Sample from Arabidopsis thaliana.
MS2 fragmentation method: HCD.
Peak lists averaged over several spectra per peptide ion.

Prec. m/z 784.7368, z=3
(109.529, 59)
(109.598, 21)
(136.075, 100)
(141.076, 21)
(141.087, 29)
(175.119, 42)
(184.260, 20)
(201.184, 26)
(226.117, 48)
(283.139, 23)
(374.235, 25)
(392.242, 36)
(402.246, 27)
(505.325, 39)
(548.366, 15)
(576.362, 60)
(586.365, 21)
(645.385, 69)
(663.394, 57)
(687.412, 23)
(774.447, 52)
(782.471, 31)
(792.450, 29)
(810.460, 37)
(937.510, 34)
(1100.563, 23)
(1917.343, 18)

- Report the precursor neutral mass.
  Using (m/z − 1.00728) × 3, the mass is 2351.189 Da.

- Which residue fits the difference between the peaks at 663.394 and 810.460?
  Observed 147.066, residue mass 147.068, matched to phenylalanine (F).

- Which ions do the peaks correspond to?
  [(136.075, "imm Y"), (645.385, "b4-18"), (576.362, "b3"), (663.394, "b4"), (774.447, "y8"), (226.117, "PQ internal"), (175.119, "y1"), (505.325, "b2"), (810.460, "b5"), (392.242, "b1"), (937.510, "y9"), (782.471, "a5"), (792.450, "b5-18"), (402.246, "y4"), (283.139, "PQG internal"), (1100.563, "y10"), (687.412, "y7"), (586.365, "y6"), (548.366, "a3")]

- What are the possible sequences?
  (itraq8)-SLASFPQGC(cam)YYSTALGGLR - high, 99%

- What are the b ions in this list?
  b1, b2, b3, b4 and b5.

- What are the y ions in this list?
  y1, y4, y6, y7, y8, y9 and y10.

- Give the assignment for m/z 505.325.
  Ion: b2. m/z: 505.325. Corresponds to the first 2 residues (SL), charge 1+.